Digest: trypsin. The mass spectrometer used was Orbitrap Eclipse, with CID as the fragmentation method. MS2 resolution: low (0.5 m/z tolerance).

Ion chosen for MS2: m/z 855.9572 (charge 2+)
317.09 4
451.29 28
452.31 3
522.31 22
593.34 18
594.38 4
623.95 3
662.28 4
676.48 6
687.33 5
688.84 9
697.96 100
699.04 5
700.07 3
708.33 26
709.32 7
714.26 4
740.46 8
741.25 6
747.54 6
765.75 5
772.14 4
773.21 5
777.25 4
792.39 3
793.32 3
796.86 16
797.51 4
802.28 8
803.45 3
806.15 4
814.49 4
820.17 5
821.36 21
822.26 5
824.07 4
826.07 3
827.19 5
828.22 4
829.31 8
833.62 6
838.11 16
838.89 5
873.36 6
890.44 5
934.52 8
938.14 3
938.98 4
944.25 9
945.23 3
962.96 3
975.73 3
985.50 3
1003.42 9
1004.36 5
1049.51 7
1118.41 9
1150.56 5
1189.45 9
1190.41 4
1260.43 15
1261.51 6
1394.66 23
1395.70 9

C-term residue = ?
K, lysine.

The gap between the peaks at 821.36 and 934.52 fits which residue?
Observed difference: 113.16. Matching residue: leucine or isoleucine (L/I). Residue mass: 113.08.

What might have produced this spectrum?
C(cam)GVPFTDLLDAAK(tmtpro), almost certain

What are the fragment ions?
317.09,b3
451.29,y1
452.31,y1 iso1
522.31,y2
593.34,y3
594.38,y3 iso1
662.28,b6
688.84,y10-H2O 2+
697.96,y10 2+
708.33,y4
709.32,y4 iso1
747.54,y11 2+
777.25,b7
821.36,y5
822.26,y5 iso1
890.44,b8
934.52,y6
985.50,b9-H2O
1003.42,b9
1004.36,b9 iso1
1049.51,y7
1118.41,b10
1150.56,y8
1189.45,b11
1190.41,b11 iso1
1260.43,b12
1261.51,b12 iso1
1394.66,y10
1395.70,y10 iso1

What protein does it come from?
AMP deaminase 2 (AMPD2, Q01433), residues 176 to 188.

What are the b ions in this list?
b3, b6, b7, b8, b9, b10, b11 and b12.

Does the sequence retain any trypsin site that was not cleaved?
Missed sites: 0.